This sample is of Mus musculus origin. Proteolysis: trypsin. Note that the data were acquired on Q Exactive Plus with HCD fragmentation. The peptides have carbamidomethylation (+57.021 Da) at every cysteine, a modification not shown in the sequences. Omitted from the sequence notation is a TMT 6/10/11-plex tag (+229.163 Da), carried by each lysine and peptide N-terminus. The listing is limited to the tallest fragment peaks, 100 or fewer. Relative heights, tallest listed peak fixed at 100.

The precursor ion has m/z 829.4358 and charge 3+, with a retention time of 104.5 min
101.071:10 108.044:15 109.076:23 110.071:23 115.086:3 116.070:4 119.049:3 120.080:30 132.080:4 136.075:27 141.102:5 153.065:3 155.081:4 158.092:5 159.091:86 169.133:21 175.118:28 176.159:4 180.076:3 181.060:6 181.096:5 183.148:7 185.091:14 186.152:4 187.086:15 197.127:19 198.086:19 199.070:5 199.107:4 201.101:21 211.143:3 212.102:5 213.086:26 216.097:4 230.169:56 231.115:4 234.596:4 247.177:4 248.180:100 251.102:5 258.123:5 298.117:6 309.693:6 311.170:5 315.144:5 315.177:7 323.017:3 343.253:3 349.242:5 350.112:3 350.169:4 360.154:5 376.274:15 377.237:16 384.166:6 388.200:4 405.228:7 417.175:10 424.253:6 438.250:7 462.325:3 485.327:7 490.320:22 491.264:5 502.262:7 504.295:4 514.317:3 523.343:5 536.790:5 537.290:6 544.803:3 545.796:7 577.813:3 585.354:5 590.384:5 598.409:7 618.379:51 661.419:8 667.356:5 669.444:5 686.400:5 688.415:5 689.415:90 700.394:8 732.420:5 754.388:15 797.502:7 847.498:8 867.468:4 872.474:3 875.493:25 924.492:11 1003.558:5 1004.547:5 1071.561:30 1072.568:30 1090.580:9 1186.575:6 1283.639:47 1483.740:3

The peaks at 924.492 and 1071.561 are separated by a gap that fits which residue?
The two peaks differ by 147.069; this matches phenylalanine (F), residue mass 147.068.

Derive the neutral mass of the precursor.
2485.286 Da = 3 × (m/z − 1.00728).

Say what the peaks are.
175.118 -> y1 +R | 405.228 -> y3 +MV | 504.295 -> y4 +V | 667.356 -> y5 +Y | 754.388 -> y6 +S | 867.468 -> y7 +I | 924.492 -> y8 +G | 1071.561 -> y9 +F | 1283.639 -> y11 +PD | 377.237 -> b1 +F | 490.320 -> b2 +I | 618.379 -> b3 +Q | 689.415 -> b4 +A | 875.493 -> b5 +W | 1003.558 -> b6 +Q | 1090.580 -> b7 +S | 158.092 -> y1-NH3 | 388.200 -> y3-NH3 | 1072.568 -> b7-H2O | 349.242 -> a1 | 462.325 -> a2 | 590.384 -> a3 | 661.419 -> a4 | 847.498 -> a5 | 183.148 -> internal LP-CO | 185.091 -> internal PD-CO | 198.086 -> internal QS-H2O | 211.143 -> internal LP | 213.086 -> internal PD | 216.097 -> internal QS | 231.115 -> internal VM | 251.102 -> internal SY | 258.123 -> internal AW | 315.144 -> internal WQ | 350.169 -> internal SYV | 360.154 -> internal PDF | 417.175 -> internal PDFG | 101.071 -> Imm-Q | 120.080 -> Imm-F | 136.075 -> Imm-Y | 159.091 -> Imm-W | 230.169 -> intact tag

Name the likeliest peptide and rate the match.
FIQAWQSLPDFGISYVMVR [0.99]

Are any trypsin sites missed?
The peptide contains none.

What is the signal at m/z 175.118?
Assignment for m/z 175.118: y1, i.e. the last residue (R), charge 1+.

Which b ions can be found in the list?
b1, b2, b3, b4, b5, b6 and b7.